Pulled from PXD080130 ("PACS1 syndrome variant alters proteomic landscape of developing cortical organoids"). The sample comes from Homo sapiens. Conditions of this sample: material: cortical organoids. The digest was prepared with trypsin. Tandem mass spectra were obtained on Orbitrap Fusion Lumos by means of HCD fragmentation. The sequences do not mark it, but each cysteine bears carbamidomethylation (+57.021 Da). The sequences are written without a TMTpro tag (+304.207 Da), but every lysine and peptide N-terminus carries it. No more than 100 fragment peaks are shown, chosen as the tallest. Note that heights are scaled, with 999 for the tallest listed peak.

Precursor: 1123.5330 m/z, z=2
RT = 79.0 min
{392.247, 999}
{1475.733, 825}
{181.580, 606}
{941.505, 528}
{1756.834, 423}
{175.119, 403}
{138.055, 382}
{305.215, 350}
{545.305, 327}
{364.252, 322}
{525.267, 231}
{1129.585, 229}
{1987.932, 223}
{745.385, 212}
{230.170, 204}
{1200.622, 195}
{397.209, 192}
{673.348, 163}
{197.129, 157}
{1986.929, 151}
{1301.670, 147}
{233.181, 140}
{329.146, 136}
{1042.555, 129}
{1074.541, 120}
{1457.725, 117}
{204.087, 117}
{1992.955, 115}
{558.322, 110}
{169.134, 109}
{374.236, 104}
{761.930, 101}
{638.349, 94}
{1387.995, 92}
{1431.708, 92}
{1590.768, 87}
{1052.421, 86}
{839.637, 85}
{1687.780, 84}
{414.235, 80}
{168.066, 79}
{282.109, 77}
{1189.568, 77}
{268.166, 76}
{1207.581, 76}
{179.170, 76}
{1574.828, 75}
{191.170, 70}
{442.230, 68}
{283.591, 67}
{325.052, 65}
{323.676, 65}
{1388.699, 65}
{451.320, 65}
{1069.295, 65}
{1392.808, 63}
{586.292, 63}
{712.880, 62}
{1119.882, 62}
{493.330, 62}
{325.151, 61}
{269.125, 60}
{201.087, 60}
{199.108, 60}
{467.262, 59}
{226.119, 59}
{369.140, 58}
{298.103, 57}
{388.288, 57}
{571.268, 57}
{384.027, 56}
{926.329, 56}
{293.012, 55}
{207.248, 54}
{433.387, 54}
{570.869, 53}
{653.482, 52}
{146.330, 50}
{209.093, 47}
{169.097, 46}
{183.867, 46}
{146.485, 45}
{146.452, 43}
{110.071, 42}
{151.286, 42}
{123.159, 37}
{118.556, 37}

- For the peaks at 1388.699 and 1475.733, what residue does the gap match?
  That is a gap of 87.034, so it matches serine (S) (residue mass 87.032).

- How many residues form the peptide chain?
  Peptide length = 18 residues.

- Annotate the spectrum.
  y(1): 175.119
y(4): 545.305
y(6): 745.385
y(8): 941.505
y(9): 1042.555
y(10): 1129.585
y(11): 1200.622
y(12): 1301.670
y(13): 1388.699
y(14): 1475.733
y(15): 1590.768
b(1): 392.247
y(14)-H2O: 1457.725
y(17)-H3PO4: 1756.834
b(3)-H3PO4: 558.322
b(4)-H3PO4: 673.348
b(10)-H3PO4: 1207.581
a(1): 364.252
precursor-H3PO4++: 1074.541
int PV-CO: 169.134
int PV: 197.129
int TP: 199.108
int AE: 201.087
int PVA: 268.166
int AEQ: 329.146
int PVAE: 397.209
int AEQI: 442.230
int PVAEQ: 525.267
int PVAEQI: 638.349
whole tag: 305.215

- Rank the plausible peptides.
  SPS(+79.97)DSSTASTPVAEQIER
Conf.: 98%

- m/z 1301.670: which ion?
  m/z 1301.670 is labelled y(12), which refers to the last 12 residues (TASTPVAEQIER), charge 1+.

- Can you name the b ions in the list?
  b1.

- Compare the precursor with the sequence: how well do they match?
  Compared with the calculated m/z (1123.5291), the error amounts to +3.5 ppm.

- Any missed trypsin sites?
  Zero missed sites.